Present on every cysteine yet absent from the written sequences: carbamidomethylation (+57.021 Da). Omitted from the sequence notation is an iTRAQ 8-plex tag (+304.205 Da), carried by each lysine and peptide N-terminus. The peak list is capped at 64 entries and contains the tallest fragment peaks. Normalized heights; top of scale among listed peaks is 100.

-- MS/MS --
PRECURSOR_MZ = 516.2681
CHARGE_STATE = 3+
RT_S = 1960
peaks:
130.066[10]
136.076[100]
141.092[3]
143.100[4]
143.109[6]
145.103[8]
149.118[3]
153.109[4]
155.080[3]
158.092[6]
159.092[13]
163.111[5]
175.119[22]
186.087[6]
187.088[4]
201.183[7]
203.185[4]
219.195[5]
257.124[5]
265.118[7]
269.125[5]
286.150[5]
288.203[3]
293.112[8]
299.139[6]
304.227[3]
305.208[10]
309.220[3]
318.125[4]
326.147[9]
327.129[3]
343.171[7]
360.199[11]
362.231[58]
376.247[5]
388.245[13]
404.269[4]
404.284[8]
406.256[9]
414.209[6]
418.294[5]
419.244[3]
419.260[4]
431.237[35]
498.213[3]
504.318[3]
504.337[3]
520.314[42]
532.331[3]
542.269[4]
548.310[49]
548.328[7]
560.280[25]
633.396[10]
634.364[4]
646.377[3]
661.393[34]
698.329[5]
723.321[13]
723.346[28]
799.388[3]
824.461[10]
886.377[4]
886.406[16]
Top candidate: GWLYYEAGQR
Estimated confidence: 99%
Chemical formula: C65[13C]7H103N18[15N]O19
Theoretical neutral mass: 1545.7883 Da
Explained intensity: 70%
Backbone bonds with an ion: 8 of 9
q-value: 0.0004
Protein: Plectin (PYGM, A0ABI7VTX6)
Taxon: Felis catus
Annotation: 175.119 (y1), 360.199 (y3), 431.237 (y4), 560.280 (y5), 723.346 (y6), 886.406 (y7), 362.231 (b1), 548.310 (b2), 661.393 (b3), 824.461 (b4), 158.092 (y1-NH3), 286.150 (y2-NH3), 343.171 (y3-NH3), 414.209 (y4-NH3), 542.269 (y5-H2O), 520.314 (a2), 633.396 (a3), 186.087 (internal GQ), 257.124 (internal AGQ), 265.118 (internal YE-CO), 293.112 (internal YE), 136.076 (imm(Y)), 159.092 (imm(W))

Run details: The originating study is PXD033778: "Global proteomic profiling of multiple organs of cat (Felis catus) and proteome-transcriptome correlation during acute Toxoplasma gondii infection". The sample derives from Felis catus. Conditions of this sample: time: 7 days post-infection. Proteins were subjected to digestion with trypsin. The experiment used TripleTOF 5600 as its mass spectrometer.